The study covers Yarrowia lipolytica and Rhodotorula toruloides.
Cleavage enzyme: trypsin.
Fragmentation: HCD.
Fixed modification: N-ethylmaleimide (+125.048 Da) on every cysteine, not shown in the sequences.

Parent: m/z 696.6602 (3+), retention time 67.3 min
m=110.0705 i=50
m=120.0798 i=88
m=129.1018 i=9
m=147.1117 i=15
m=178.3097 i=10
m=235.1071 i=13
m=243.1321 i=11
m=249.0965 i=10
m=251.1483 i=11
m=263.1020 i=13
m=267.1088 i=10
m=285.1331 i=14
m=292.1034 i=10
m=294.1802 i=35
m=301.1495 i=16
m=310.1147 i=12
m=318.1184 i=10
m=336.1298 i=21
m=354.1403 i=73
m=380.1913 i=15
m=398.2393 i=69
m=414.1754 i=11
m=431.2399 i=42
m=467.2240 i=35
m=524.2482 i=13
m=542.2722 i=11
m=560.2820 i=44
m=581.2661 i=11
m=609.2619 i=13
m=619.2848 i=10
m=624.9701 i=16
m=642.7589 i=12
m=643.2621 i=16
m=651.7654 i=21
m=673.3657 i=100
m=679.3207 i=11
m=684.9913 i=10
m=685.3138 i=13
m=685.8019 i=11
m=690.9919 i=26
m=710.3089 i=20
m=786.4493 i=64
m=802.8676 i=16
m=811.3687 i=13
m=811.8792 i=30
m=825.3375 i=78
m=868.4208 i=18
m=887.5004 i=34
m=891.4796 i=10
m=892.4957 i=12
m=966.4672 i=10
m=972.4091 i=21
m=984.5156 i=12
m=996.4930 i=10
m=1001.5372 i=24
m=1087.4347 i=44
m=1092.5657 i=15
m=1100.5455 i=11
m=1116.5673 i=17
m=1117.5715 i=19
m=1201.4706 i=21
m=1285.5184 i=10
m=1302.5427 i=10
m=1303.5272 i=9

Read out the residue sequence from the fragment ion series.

The precursor is at m/z 696.6602, its charge is 3+, and its neutral mass is 2086.959 Da.

For the y series, read from the C-terminus and start from water plus a proton (19.018):
y1 147.1117: +128.0939 = K
y2 294.1802: +147.0685 = F
y3 431.2399: +137.0597 = H
y4 560.2820: +129.0421 = E
y5 673.3657: +113.0837 = L/I
y6 786.4493: +113.0836 = L/I
y7 887.5004: +101.0511 = T
y8 1001.5372: +114.0368 = N
y9 1116.5673: +115.0301 = D
Beyond the last y ion, up to the whole peptide (MH+): 971.40 = residues not identified by this step

Starting from a proton (1.007), the b series reads from the N-terminus:
b(n) 354.1403: +353.1330 = residues not identified by this step
b(n) 467.2240: +113.0837 = L/I
b(n) 524.2482: +57.0242 = G
b(n) 581.2661: +57.0179 = G
b(n) 710.3089: +129.0428 = E
b(n) 825.3375: +115.0286 = D
b(n) 972.4091: +147.0716 = F
b(n) 1087.4347: +115.0256 = D
b(n) 1201.4706: +114.0359 = N

So far the sequence reads [353.1330]LGGEDFDNTLLEHFK, with masses in place of the unread parts. Read L as L or I.

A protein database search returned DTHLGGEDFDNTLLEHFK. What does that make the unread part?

The gap of 353.1330 is DTH, calculated 353.134.
Peptide mass: 2086.960 Da (calculated).

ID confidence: 0.99
What each peak is: immonium H = 110.0705, immonium F = 120.0798, y1-H2O = 129.1018, y1 = 147.1117, int DF-CO = 235.1071, int LE = 243.1321, int EH-H2O = 249.0965, int HL = 251.1483, int DF = 263.1020, int EH = 267.1088, int HF = 285.1331, y2 = 294.1802, b3-H2O = 336.1298, b3 = 354.1403, int LEH = 380.1913, int EHF = 414.1754, y3 = 431.2399, b4 = 467.2240, b5 = 524.2482, y4-H2O = 542.2722, y4 = 560.2820, b6 = 581.2661, b12-H2O^2 = 642.7589, b12-H2O^2 M+1 = 643.2621, b12^2 = 651.7654, y5 = 673.3657, precursor-NH3^3 = 690.9919, b7 = 710.3089, y6 = 786.4493, y14-NH3^2 = 802.8676, y14^2 = 811.3687, b8 = 825.3375, y7 = 887.5004, b9 = 972.4091, y8-NH3 = 984.5156, y8 = 1001.5372, b10 = 1087.4347, y9 = 1116.5673, y9 M+1 = 1117.5715, b11 = 1201.4706